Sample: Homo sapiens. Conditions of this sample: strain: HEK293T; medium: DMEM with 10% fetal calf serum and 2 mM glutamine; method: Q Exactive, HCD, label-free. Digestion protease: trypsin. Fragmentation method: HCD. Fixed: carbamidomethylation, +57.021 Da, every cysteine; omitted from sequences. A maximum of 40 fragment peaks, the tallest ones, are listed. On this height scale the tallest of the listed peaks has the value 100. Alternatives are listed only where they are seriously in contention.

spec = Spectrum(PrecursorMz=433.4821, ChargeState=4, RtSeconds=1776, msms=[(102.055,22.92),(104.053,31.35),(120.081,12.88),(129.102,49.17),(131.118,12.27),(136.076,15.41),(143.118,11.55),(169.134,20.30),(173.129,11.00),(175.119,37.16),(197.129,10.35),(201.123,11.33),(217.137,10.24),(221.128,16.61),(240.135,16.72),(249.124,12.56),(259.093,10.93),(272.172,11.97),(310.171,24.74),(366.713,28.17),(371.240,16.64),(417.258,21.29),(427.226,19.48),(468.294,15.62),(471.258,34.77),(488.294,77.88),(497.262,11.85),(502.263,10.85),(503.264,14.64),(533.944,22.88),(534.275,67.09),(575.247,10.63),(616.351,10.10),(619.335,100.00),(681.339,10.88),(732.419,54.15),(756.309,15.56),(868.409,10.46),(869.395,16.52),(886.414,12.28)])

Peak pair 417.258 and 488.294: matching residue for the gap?
Gap of 71.036 observed, consistent with residue mass 71.037 for alanine (A).

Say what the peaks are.
y1 = 175.119; y3 = 417.258; y4 = 488.294; y5 = 619.335; y5^2 = 310.171; y6 = 732.419; y6^2 = 366.713; y11^2 = 681.339; y12^3 = 497.262; b7 = 886.414; b7-H2O = 868.409; b7-NH3 = 869.395; EE internal = 259.093; imm(E) = 102.055; imm(M) = 104.053

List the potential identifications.
IQKEEEEILMANKR [near certain]

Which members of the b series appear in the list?
b7.

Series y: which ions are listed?
y1, y3, y4, y5, y6, y11 and y12.

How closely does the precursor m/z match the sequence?
The calculated m/z is 433.4831, so the error is -2.3 ppm.